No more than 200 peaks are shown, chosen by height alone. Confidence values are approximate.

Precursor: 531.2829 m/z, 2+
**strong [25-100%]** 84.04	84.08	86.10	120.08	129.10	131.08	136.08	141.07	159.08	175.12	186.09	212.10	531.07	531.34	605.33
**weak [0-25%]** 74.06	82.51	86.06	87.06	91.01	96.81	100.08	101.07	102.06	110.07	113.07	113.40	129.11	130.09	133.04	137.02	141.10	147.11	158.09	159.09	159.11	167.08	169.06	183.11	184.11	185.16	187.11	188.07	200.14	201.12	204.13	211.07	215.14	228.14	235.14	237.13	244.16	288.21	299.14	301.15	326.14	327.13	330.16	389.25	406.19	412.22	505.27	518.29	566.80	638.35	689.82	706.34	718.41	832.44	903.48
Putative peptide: GTANLSETIR (prob. 99%)
PTMs: none | Calculated monoisotopic mass: 1060.5513 Da | Explained intensity: 52% | Cleavages seen: 8 of 9 | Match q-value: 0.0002 | Precursor neutral mass: 1060.551 Da | Stretches of unproven order: G1-T2
Peak annotations: 175.12 [y1]; 288.21 [y2]; 389.25 [y3]; 518.29 [y4]; 605.33 [y5]; 718.41 [y6]; 832.44 [y7]; 903.48 [y8]; 159.08 [b2]; 158.09 [y1-NH3]; 141.07 [b2-H2O]; 212.10 [b3-H2O]; 326.14 [b4-H2O]; 327.13 [b4-NH3]; 131.08 [a2]; 183.11 [int. LS-H2O]; 186.09 [int. AN]; 200.14 [int. NL-CO]; 201.12 [int. LS]; 215.14 [int. TI]; 228.14 [int. NL]; 330.16 [int. LSE]; 74.06 [Imm-T]; 84.04 [Imm-E-H2O]; 86.10 [Imm-L/I]; 87.06 [Imm-N]; 102.06 [Imm-E]

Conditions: Source organism: Homo sapiens. Label-free proteomics of cerebrospinal fluid from children with bacterial meningitis, viral meningitis and non-infected hospital controls. The aim is to find proteins that distinguish bacterial meningitis from the other groups as diagnostic biomarkers. Sample details: material: cerebrospinal fluid. The sample was digested using trypsin. Mass spectrometer used: Q Exactive. Fragments with a clear isotope pattern were recalculated as singly charged ions.